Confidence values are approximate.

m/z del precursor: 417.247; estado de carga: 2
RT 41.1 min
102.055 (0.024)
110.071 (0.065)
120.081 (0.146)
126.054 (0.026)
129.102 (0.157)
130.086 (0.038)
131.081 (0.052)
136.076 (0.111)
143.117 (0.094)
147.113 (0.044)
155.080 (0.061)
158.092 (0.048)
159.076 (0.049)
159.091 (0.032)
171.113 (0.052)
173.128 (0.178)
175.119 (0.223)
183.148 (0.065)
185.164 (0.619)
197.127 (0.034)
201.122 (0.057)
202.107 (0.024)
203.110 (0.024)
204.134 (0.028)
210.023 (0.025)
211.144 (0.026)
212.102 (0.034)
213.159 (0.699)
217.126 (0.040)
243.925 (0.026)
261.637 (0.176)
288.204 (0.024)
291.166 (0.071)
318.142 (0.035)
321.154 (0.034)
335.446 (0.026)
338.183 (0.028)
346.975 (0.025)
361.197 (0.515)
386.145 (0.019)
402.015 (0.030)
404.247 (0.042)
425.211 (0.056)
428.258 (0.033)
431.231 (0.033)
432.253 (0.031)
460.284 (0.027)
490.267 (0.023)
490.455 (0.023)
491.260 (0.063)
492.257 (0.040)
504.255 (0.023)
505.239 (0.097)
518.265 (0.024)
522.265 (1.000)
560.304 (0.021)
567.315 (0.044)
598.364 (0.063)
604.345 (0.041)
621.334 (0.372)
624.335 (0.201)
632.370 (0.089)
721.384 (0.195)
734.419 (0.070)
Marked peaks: 175.119 y1 +R, 338.183 y2 +Y, 425.211 y3 +S, 522.265 y4 +P, 261.637 y4++, 621.334 y5 +V, 734.419 y6 +L, 213.159 b2 +VL, 158.092 y1-NH3, 321.154 y2-NH3, 504.255 y4-H2O, 505.239 y4-NH3, 185.164 a2, 197.127 internal VP, 136.076 immonium Y
Suggested sequence: VLVPSYR
Assignment confidence: 0.99
Modified residues: none
Backbone bonds with an ion: 6 of 6
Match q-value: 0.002

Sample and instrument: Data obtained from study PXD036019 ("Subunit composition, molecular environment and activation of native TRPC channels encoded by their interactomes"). Species in the dataset: Mus musculus and Rattus norvegicus. Digested with trypsin.